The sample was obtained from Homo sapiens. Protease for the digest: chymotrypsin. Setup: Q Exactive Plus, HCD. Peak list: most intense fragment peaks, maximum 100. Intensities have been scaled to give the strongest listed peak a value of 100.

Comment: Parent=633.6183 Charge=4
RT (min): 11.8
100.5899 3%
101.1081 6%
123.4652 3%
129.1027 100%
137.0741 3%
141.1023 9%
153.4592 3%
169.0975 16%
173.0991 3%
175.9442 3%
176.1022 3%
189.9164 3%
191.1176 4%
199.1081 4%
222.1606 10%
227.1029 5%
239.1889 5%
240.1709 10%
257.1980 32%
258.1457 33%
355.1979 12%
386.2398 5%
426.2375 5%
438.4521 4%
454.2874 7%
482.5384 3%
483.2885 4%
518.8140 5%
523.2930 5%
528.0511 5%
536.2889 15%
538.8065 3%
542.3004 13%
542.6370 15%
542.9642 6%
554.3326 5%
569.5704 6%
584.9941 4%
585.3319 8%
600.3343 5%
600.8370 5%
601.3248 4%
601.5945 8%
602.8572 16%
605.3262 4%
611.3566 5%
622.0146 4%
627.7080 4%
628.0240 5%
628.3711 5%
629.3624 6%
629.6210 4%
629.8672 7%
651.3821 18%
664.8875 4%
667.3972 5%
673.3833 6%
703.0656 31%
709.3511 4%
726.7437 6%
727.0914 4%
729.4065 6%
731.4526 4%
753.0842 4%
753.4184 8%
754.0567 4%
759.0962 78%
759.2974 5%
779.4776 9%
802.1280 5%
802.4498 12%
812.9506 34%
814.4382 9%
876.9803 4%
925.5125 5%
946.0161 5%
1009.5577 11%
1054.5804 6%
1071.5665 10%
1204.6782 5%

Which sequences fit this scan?
KKPAPEKKPAEKKPTTEEKKPAA
Assignment confidence: 99%
Lower-ranked matches: none found

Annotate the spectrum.
* 101.11 = a1+
* 129.10 = b2++
* 141.10 = PA-CO internal
* 169.10 = PA internal
* 199.11 = PT internal
* 227.10 = PE internal
* 239.19 = b2-H2O+
* 240.17 = b2-NH3+
* 257.20 = b2+
* 258.15 = y3+
* 355.20 = PEK internal
* 386.24 = y4+
* 426.24 = APEK internal
* 454.29 = b8++
* 536.29 = y10++
* 542.30 = y15+++
* 542.64 = y15+++ iso1
* 554.33 = PAEKK internal
* 569.57 = y21++++
* 584.99 = y16+++
* 585.33 = y16+++ iso1
* 600.33 = y11++
* 600.84 = y11++ iso1
* 601.59 = y22++++
* 602.86 = b11++
* 627.71 = y17+++
* 629.36 = precursor-NH3++++
* 651.38 = b6+
* 673.38 = b18+++
* 703.07 = y19+++
* 726.74 = y20+++
* 759.10 = y21+++
* 779.48 = b7+
* 812.95 = y15++
* 1009.56 = b18++
* 1071.57 = y10+